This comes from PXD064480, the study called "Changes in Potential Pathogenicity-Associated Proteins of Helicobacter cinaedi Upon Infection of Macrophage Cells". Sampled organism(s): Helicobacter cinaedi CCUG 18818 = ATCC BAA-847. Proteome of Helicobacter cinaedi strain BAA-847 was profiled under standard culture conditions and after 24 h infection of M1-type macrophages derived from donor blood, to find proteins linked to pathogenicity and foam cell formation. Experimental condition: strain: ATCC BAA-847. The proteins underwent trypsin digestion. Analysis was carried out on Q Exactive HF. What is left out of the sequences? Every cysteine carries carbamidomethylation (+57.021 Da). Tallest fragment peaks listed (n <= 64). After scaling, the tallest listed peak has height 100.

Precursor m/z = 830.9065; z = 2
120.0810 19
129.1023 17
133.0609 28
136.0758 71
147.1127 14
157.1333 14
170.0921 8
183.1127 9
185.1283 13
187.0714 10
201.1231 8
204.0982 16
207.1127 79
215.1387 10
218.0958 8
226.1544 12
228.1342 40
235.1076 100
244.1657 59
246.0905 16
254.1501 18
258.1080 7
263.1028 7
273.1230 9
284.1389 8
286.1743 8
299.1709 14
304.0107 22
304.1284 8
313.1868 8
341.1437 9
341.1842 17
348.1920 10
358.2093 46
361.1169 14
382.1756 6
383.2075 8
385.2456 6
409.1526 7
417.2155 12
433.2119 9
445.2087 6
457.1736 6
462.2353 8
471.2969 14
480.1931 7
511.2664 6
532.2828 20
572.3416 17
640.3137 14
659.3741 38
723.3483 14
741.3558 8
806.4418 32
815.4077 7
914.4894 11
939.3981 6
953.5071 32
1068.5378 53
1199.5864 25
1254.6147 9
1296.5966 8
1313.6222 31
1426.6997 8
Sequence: YAINMDFFSTLNPK
P(correct): 99%
Precursor mass error: +1.1 ppm; Protein match: Motility accessory factor (HCBAA847_0174, A0AAI8MLB9); Location: 28-41; Species: Helicobacter cinaedi; Residues whose order the peaks leave open: Y1-A2
Interpreted peaks:
120.0810: F immonium
129.1023: y1-H2O
136.0758: Y immonium
147.1127: y1
157.1333: internal-AI-CO
185.1283: internal-AI
207.1127: a2
215.1387: internal-TL
218.0958: internal-NM-CO
226.1544: y2-H2O
228.1342: internal-IN
235.1076: b2
244.1657: y2
246.0905: internal-NM
263.1028: internal-DF
299.1709: internal-AIN
341.1842: y3-NH3
348.1920: b3
358.2093: y3
361.1169: internal-NMD
382.1756: internal-FFS
445.2087: b4-NH3
462.2353: b4
471.2969: y4
572.3416: y5
659.3741: y6
806.4418: y7
953.5071: y8
1068.5378: y9
1199.5864: y10
1296.5966: y11-NH3
1313.6222: y11
1426.6997: y12